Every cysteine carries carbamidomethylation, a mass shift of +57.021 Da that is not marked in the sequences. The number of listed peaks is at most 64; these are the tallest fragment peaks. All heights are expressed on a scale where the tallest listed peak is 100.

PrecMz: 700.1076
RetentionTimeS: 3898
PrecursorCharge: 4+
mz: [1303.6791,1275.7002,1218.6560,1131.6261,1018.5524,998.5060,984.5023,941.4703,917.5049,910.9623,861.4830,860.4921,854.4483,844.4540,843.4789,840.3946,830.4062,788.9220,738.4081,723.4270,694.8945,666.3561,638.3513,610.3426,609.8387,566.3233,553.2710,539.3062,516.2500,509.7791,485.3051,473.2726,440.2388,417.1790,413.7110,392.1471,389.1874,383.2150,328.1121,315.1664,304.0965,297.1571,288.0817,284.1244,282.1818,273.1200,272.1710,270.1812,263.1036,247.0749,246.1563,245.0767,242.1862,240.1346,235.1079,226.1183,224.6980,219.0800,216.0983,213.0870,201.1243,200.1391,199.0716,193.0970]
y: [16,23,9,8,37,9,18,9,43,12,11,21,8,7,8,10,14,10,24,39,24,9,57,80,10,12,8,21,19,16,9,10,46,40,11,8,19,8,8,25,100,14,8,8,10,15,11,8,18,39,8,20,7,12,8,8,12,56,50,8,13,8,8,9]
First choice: DMGLVSQVFDETSLGSLTGHIAVGHAR (confident, 99%)
Mods: none
Chemical formula: C120H193N35O40S
Monoisotopic mass: 2796.3865 Da
Backbone bonds with an ion: 21 of 26
Order not shown by the fragments: D1-M2, S6-V8, D10-E11, A26-R27
Peak annotations: 304.0965 (b3), 610.3426 (y6), 638.3513 (y13++), 219.0800 (a2), 216.0983 (int SQ), 440.2388 (y4), 917.5049 (y9), 417.1790 (b4), 247.0749 (b2), 723.4270 (y7), 1018.5524 (y10), 315.1664 (int VSQ), 694.8945 (y14++), 738.4081 (y15++), 1275.7002 (y13), 860.4921 (y8), 539.3062 (y5), 245.0767 (int DE), 389.1874 (a4), 516.2500 (b5), 263.1036 (int FD), 984.5023 (y19++), 509.7791 (y10++), 830.4062 (b8), 297.1571 (y6-NH3++), 201.1243 (int SL), 566.3233 (y11++), 910.9623 (y18++), 788.9220 (y16++), 609.8387 (y12++), 1218.6560 (y12), 270.1812 (int GLV), 1131.6261 (y11), 235.1079 (int FD-CO), 383.2150 (y3), 392.1471 (int FDE), 246.1563 (y2), 844.4540 (y17-H2O++)

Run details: The sample derives from Streptomyces peucetius subsp. caesius. Proteolysis was carried out with trypsin. Fragment spectra were generated by HCD and measured on Q Exactive HF.